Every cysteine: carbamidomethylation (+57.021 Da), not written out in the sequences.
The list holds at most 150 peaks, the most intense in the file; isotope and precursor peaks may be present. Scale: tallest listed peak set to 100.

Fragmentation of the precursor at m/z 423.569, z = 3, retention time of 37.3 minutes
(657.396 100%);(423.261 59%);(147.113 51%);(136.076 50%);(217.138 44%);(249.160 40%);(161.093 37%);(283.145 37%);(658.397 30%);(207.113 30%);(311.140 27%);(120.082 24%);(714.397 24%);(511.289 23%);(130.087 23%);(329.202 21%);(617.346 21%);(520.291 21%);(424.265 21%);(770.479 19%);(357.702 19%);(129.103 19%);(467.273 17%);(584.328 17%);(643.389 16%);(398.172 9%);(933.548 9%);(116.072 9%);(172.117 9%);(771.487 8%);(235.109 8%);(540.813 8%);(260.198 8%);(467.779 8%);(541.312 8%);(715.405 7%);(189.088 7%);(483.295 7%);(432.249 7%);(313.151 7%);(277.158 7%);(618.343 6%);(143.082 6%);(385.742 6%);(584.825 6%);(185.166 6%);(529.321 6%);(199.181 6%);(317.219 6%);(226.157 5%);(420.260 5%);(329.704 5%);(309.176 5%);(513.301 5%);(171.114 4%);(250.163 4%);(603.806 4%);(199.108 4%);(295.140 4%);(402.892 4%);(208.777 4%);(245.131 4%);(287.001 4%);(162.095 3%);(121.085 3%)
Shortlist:
* TSFYLPKDAVK, probability 0.99
Share of listed intensity explained: 67% | Bond coverage: 8 of 10 | From protein: Ras association domain-containing protein 1 (RASSF1, Q9NS23) | Protein positions: 206-216 | Taxon: Homo sapiens | Neutral mass: 1267.685 Da
Fragment ions:
y1: 147.113
y3: 317.219
y4: 432.249
y6: 657.396
y6^2: 329.202
y7: 770.479
y7^2: 385.742
y8: 933.548
y8^2: 467.273
y9^2: 540.813
y10^2: 584.328
b2: 189.088
y1-18: 129.103
y1-17: 130.087
a2: 161.093
int. AV: 171.114
int. SF-28: 207.113
int. PK: 226.157
int. SF: 235.109
int. YL-28: 249.160
int. YL: 277.158
int. FY-28: 283.145
int. FY: 311.140
int. SFY: 398.172
int. PKDAV: 511.289
imm. F: 120.082
imm. Y: 136.076
imm. F isotope: 121.085
a2 isotope: 162.095
int. YL-28 isotope: 250.163
y6^2 isotope: 329.704
y8^2 isotope: 467.779
y9^2 isotope: 541.312
y10^2 isotope: 584.825
y6 isotope: 658.397
y7 isotope: 771.487

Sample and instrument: Species sampled: Homo sapiens. Protease: trypsin. Tandem mass spectra were obtained by HCD.